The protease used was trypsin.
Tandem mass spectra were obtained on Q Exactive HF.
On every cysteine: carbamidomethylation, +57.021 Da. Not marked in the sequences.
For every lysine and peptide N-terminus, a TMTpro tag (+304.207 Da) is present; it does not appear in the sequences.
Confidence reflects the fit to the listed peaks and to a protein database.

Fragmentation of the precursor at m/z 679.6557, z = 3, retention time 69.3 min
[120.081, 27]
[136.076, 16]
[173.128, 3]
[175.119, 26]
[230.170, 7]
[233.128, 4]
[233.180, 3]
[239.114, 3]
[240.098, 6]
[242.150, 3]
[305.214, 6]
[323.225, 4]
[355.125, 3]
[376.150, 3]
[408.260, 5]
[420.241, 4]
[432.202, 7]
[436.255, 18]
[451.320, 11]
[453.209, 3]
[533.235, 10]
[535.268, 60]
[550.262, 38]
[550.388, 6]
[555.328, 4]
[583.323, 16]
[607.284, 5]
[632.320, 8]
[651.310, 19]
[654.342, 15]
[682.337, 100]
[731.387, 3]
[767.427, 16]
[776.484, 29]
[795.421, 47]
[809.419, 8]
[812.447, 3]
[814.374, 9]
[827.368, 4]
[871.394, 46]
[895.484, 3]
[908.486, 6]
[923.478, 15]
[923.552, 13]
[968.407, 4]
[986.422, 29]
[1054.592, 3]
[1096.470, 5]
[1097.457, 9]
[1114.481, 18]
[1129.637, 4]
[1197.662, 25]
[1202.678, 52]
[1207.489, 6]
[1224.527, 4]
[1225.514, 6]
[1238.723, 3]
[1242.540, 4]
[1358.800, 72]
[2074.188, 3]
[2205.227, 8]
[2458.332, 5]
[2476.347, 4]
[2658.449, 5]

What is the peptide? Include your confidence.
1. DDFLQQN(deam)GYTPYDR: 99%

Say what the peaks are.
120.081,immonium F
136.076,immonium Y
175.119,y1
242.150,int(LQ)
305.214,whole tag
376.150,int(PYD)
420.241,b1
453.209,y3
533.235,y4-NH3
535.268,b2
550.262,y4
651.310,y5
654.342,a3
682.337,b3
767.427,a4
795.421,b4
814.374,y6
871.394,y7
895.484,a5
923.478,b5
968.407,y8-H2O
986.422,y8
1096.470,y9-H2O
1097.457,y9-NH3
1114.481,y9
1224.527,y10-H2O
1225.514,y10-NH3
1242.540,y10

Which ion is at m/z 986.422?
Peak at m/z 986.422, assigned y8: the last 8 residues (NGYTPYDR), charge 1+.